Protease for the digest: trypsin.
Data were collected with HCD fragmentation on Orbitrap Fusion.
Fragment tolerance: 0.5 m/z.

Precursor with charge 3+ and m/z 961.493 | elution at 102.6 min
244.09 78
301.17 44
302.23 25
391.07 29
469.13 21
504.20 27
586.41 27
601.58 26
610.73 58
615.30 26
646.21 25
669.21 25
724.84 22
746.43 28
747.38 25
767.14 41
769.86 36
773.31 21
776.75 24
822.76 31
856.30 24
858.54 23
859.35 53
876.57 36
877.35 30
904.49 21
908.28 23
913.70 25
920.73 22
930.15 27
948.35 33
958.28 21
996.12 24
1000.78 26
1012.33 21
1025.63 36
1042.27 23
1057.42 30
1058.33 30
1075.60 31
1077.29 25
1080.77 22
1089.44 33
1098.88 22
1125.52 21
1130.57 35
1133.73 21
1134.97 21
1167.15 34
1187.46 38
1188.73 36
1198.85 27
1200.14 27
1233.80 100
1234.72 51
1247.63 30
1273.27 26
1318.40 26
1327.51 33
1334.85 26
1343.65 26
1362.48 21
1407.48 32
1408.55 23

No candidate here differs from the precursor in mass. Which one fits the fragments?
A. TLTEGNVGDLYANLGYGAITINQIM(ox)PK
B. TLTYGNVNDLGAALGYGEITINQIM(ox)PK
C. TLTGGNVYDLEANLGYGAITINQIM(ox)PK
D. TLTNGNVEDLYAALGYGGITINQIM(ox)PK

D, i.e. TLTNGNVEDLYAALGYGGITINQIM(ox)PK. The matched b and y ions number 10 for A, 7 for B, 8 for C and 14 for D.

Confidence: secure
What each peak is: 244.09 y2+; 859.35 y7+; 767.14 b15++; 1187.46 y11+; 1130.57 y10+; 1407.48 y13+; 1057.42 b10+; 391.07 y3+; 746.43 y6+; 1198.85 y22++; 504.20 y4+; 615.30 y5-NH3+; 1334.85 y25++; 913.70 y17++; 646.21 b12++; 1408.55 y13+ isotope; 904.49 y17-H2O++; 469.13 b5-H2O+; 1362.48 b13+; 1012.33 b20++